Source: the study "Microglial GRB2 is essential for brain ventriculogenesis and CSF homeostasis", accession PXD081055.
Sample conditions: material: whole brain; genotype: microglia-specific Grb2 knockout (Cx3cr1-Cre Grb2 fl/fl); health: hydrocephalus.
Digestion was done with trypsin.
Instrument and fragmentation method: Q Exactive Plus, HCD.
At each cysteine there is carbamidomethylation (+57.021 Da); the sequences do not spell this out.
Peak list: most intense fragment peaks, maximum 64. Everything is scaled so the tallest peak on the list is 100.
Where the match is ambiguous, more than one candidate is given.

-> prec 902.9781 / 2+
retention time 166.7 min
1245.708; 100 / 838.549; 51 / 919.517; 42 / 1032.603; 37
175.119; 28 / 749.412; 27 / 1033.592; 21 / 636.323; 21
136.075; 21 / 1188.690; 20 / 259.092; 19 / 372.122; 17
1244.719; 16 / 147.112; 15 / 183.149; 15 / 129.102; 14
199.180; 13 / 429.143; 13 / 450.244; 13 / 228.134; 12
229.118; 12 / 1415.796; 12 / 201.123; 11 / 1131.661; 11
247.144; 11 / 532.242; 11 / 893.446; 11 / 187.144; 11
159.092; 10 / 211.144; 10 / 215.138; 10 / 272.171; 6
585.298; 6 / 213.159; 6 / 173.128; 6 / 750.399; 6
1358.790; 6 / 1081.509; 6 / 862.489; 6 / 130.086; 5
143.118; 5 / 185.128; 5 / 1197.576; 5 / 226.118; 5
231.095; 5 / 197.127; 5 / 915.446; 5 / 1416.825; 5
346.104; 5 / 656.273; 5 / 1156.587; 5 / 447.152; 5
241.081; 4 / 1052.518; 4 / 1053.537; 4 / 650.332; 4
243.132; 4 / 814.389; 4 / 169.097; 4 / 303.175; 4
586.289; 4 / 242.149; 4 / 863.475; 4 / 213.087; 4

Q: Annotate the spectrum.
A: 175.119 = y1 +R, 303.175 = y2 +Q, 450.244 = y3 +F, 636.323 = y4 +W, 749.412 = y5 +L, 862.489 = y6 +L, 919.517 = y7 +G, 1032.603 = y8 +L, 1131.661 = y9 +V, 1188.690 = y10 +G, 1245.708 = y11 +G, 1358.790 = y12 +I, 1415.796 = y13 +G, 259.092 = b2 +EE, 447.152 = b4 +MG, 241.081 = b2-H2O, 372.122 = b3-H2O, 429.143 = b4-H2O, 656.273 = b7-H2O, 231.095 = a2, 213.159 = internal VL, 228.134 = internal GIG, 159.092 = imm. W

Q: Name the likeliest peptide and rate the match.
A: EEMGIGGVLGLLWFQR 0.99

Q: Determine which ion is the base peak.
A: m/z 1245.708 is labelled y11, which refers to the last 11 residues (GGVLGLLWFQR), charge 1+.